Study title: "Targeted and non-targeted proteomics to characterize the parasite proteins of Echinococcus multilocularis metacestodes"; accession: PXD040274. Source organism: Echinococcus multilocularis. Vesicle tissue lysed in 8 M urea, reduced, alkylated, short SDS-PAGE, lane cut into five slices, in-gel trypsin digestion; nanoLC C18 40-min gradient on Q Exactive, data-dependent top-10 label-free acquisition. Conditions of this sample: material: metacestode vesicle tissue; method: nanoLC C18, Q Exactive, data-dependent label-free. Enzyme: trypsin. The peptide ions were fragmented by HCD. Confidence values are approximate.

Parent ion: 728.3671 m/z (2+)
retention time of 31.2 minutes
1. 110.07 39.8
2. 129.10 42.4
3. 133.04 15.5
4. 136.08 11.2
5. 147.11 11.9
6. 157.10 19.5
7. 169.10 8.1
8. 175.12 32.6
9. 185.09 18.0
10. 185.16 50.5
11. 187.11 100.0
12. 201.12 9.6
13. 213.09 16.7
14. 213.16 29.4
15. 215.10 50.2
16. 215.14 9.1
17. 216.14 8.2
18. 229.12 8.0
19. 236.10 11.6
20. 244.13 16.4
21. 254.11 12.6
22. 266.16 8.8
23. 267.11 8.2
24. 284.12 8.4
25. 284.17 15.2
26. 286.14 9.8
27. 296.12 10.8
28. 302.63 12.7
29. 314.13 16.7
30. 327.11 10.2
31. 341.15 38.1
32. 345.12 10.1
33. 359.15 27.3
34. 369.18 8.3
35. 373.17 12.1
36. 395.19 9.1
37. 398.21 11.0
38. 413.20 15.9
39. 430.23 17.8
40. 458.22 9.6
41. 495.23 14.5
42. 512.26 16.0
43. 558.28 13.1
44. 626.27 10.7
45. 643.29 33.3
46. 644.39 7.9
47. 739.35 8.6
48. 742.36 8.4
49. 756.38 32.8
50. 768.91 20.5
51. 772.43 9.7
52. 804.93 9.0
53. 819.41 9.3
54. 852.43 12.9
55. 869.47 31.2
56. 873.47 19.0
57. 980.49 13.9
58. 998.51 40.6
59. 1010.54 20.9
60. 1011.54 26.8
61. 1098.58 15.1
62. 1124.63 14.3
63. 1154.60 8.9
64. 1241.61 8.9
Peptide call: DVSGVELLMNNHK 0.99
Error: +0.6 ppm
Matched intensity: 58%
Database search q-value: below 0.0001
From protein: Spectrin beta chain (EmuJ_000849000, A0A068YF82)
Order taken from the database: D1-V2
Peak assignments:
147.11,y1
284.17,y2
398.21,y3
512.26,y4
643.29,y5
756.38,y6
869.47,y7
998.51,y8
1154.60,y10
1241.61,y11
215.10,b2
359.15,b4
458.22,b5
129.10,y1-H2O
266.16,y2-H2O
495.23,y4-NH3
626.27,y5-NH3
739.35,y6-NH3
852.43,y7-NH3
980.49,y8-H2O
284.12,b3-H2O
341.15,b4-H2O
187.11,a2
430.23,a5
157.10,int(GV)
201.12,int(VE-CO)
229.12,int(VE)
244.13,int(VSG)
286.14,int(GVE)
373.17,int(SGVE)
110.07,H immonium
Probably co-isolated: VIETDPSPSC(cam)IVAPDTVIHTEGSPVKR (4+), giving y1 175.12, b2 213.16, b5 558.28, b7 742.36, y7 772.43, y8 873.47, y9 1010.54